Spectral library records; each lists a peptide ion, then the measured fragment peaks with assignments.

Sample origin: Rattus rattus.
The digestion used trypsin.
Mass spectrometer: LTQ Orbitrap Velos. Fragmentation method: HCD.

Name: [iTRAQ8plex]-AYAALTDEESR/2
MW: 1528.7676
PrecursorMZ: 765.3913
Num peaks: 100
102.055 128 immonium E
112.087 201 immonium R-NH3
128.062 49
130.062 208
130.098 61
136.076 598 immonium Y
139.087 86
141.094 173
143.082 62
143.101 171
145.102 160
147.109 112
149.117 42
157.098 87
157.134 162
158.093 629 y1-NH3+
159.104 129
161.111 150
163.111 129
165.118 71
171.077 122
175.090 50
175.119 760 y1+
181.062 35
185.092 56
185.129 121
187.144 40
188.153 49
189.087 95
197.129 71
199.072 138
201.184 451
202.119 93
203.103 56
203.184 240
205.191 130
207.113 539
210.087 47
211.144 37
213.087 46
215.139 82
217.082 440
219.195 64
221.194 36
227.067 43
227.114 93
228.098 47
230.141 36
231.097 92
234.148 36
235.108 999
241.082 118
244.141 64 y2-H2O+
245.077 217
245.125 360 y2-NH3+
256.166 53 int. AAL
259.093 111
261.124 88
262.151 905 y2+
268.166 56 int. ALT-H2O
286.176 41 int. ALT
289.118 64
291.126 79
293.132 214
304.226 310
305.209 110 intact tag
306.145 788 int. YAA
310.103 63
312.156 116 int. LTD-H2O
313.152 57
319.119 57
321.127 145
328.115 137 int. TDE-H2O
330.167 38 int. LTD
332.161 82
346.124 129 int. TDE
348.252 108 a1+
349.189 36
356.109 60 int. DEE-H2O
356.157 83
360.156 38
362.163 46
364.170 134
373.184 60 y3-H2O+
374.120 83 int. DEE
375.245 39
376.248 739 b1+
377.182 62
390.157 55
391.194 183 y3+
392.164 122
463.199 49
502.226 98 y4-H2O+
511.316 167 a2+
520.237 291 y4+
539.311 251 b2+
610.348 219 b3+
618.239 35 y5-NH3+
635.265 41 y5+
681.388 106 b4+
Reliability: firm, 99%